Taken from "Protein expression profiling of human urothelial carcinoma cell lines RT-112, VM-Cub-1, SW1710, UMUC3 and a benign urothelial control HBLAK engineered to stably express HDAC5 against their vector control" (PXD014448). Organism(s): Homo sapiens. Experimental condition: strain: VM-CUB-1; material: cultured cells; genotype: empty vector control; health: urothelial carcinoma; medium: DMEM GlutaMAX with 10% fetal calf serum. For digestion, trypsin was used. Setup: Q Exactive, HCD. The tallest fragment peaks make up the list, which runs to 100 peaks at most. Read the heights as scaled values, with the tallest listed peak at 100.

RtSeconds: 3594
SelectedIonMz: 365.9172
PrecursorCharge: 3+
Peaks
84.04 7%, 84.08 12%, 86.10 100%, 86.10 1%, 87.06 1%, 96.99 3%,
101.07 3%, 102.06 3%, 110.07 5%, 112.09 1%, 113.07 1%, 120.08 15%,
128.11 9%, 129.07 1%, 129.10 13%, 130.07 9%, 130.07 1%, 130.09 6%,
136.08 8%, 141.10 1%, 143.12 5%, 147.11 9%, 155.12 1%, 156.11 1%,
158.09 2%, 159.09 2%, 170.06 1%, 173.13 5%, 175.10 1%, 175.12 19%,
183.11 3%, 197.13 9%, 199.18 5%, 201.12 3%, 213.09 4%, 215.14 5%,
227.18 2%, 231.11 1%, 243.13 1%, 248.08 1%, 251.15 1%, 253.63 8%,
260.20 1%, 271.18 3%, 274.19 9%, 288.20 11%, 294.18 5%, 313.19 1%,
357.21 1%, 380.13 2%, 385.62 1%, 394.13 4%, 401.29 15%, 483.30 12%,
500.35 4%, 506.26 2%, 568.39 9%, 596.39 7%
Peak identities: 175.12 = y(1) +R, 288.20 = y(2) +L, 401.29 = y(3) +L, 500.35 = y(4) +V, 313.19 = b(2) +(+57.02)-RV, 483.30 = b(4) +LG, 596.39 = b(5) +L, 158.09 = y(1)-NH3, 271.18 = y(2)-NH3, 568.39 = a(5), 199.18 = internal-LL-CO, 227.18 = internal-LL, 86.10 = imm(L/I), 112.09 = imm(R-NH3)
Best candidate: (+57.02)-RVLGLVLLR
Estimated confidence: fair, 65%